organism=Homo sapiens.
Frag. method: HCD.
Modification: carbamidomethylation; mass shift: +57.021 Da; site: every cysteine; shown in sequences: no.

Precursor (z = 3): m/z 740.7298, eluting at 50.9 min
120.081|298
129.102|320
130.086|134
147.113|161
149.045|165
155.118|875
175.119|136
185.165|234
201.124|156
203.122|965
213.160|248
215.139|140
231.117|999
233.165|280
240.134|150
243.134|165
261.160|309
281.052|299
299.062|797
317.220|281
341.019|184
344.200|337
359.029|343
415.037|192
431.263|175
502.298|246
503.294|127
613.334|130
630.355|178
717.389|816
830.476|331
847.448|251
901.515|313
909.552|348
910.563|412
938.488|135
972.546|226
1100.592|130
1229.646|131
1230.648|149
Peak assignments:
ion	m/z
y1 +K	147.113
y3 +GI	317.220
y4 +N	431.263
y5 +A	502.298
y6 +Q	630.355
y7 +S	717.389
y8 +L	830.476
y9 +A	901.515
y10 +A	972.546
y11 +Q	1100.592
y12 +E	1229.646
y17++	938.488
b2 +VM	231.117
b3 +L	344.200
y1-H2O	129.102
y1-NH3	130.086
y6-NH3	613.334
a2	203.122
internal LS	201.124
internal LE-CO	215.139
internal LF-CO	233.165
internal LE	243.134
internal LF	261.160
immonium F	120.081
y12 13C	1230.648
Candidate peptides:
- VMLFLEEKEQAALSQANGIK via the M+1 peak (highly likely, 90%)
Modifications: none; Elemental formula: C98H163N25O31S; Calculated mass: 2218.1668 Da; Matched intensity: 61%; Order taken from the database: V1-M2, F4-K8, G18-I19